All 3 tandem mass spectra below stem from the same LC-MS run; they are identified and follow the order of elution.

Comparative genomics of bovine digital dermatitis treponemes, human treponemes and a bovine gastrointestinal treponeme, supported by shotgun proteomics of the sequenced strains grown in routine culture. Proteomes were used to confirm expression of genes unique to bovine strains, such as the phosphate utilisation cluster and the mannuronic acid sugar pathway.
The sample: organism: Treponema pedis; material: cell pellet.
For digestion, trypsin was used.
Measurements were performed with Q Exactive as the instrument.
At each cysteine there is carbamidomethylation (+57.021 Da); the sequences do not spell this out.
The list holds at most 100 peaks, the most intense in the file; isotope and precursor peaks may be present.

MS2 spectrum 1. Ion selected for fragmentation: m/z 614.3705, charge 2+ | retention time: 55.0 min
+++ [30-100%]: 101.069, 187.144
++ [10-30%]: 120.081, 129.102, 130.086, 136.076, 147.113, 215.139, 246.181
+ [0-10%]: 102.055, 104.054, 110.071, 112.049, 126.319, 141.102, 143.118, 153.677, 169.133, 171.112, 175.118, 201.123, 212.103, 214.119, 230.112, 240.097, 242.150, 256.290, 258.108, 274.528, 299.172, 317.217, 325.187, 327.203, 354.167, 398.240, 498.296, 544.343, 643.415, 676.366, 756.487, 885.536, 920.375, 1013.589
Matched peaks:
101.07: imm. Q
102.06: imm. E
129.10: y1-H2O
130.09: y1-NH3
143.12: internal AV-CO
147.11: y1
171.11: internal AV
187.14: a2
214.12: internal VN
215.14: b2
230.11: internal QE-CO
240.10: internal QE-H2O
242.15: internal IQ
246.18: y2
258.11: internal QE
299.17: internal NLA
317.22: y3
325.19: b3-H2O
327.20: internal LVN
398.24: internal VNLA
498.30: y9-H2O²⁺
544.34: y5
643.42: y6
756.49: y7
885.54: y8
1013.59: y9
Ranked matches:
1) TIQELVNLAVK 0.99
Cleavages seen: 8 of 10
Order not shown by the fragments: T1-I2, N7-L8

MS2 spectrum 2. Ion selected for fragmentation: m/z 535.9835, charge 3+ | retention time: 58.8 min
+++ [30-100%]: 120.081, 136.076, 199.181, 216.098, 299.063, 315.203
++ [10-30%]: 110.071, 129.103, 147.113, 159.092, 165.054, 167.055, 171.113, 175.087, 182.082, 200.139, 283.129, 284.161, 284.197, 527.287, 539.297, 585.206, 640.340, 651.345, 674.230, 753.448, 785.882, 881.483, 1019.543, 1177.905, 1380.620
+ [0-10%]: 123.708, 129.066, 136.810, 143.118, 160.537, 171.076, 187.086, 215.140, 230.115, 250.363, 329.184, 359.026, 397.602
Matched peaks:
110.07: imm. H
129.10: y1-H2O
147.11: y1
200.14: y2-H2O
216.10: b2
284.20: internal LIG
315.20: y3
329.18: b3
539.30: y5
640.34: y6
881.48: y8
Ranked matches:
1) TNLIGLILQTSHPAK 0.99
Cleavages seen: 7 of 14
Order not shown by the fragments: T1-N2, I4-I7, L8-Q9, S11-H12, P13-A14

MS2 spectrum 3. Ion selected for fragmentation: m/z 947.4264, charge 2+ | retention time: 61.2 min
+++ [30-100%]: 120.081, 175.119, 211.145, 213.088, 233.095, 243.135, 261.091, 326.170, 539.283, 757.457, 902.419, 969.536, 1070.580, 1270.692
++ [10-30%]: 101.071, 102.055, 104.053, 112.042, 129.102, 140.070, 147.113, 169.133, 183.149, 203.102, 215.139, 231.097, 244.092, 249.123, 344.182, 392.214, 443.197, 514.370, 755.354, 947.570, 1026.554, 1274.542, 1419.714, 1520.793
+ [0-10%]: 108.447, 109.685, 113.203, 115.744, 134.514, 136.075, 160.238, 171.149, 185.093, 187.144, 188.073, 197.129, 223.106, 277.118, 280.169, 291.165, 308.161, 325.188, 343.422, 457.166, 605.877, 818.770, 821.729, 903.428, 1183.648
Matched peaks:
102.06: a1
120.08: imm. F
129.10: y1-H2O
147.11: y1
203.10: a2
213.09: b2-H2O
231.10: b2
291.17: y3
326.17: b3-H2O
344.18: b3
392.21: y4
443.20: y8-NH3²⁺
539.28: y5
755.35: y7
902.42: y8
903.43: y8 isotope
1274.54: y11
Ranked matches:
1) ETLEFENEFSEFTGSK 0.99
Cleavages seen: 9 of 15
Order not shown by the fragments: E1-T2, E4-F5, E6-E8, S10-E11, G14-S15
Probably mixed in: MEISYSLTPDNEIILR, 2+, precursor 947.49. Ions: y1 175.12, b2 261.09, y4 514.37, y6 757.46, y8 969.54, y9 1070.58, y11 1270.69, y13 1520.79